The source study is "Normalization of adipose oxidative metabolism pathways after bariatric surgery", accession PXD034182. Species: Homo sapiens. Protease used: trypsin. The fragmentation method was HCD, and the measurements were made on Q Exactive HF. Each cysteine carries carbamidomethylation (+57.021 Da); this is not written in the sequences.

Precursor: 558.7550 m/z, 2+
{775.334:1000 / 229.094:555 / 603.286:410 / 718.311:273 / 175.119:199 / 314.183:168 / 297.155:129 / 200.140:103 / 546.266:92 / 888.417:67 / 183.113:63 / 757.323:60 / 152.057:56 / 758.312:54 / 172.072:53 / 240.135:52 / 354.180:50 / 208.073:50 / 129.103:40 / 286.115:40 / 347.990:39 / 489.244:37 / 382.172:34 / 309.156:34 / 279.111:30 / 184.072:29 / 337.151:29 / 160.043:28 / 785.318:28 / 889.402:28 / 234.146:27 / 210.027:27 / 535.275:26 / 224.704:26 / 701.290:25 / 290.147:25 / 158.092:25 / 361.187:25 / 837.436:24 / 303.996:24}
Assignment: GGNIGDGGGAADR
Probability: 99%
Mods: none
Chemical formula: C42H69N17O19
Monoisotopic mass: 1115.4956 Da
Precursor error: -0.1 ppm
Share of listed intensity explained: 72%
Cleavages seen: 9 of 12
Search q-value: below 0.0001
Organism: Homo sapiens
Order not shown by the fragments: G1-N3, G9-A10
Peak labels:
158.092 y1-NH3
172.072 int(GN)
175.119 y1
229.094 b3
290.147 y2
361.187 y3
382.172 b5-NH3
489.244 y5
546.266 y6
603.286 y7
701.290 y8-NH3
718.311 y8
757.323 y9-H2O
758.312 y9-NH3
775.334 y9
888.417 y10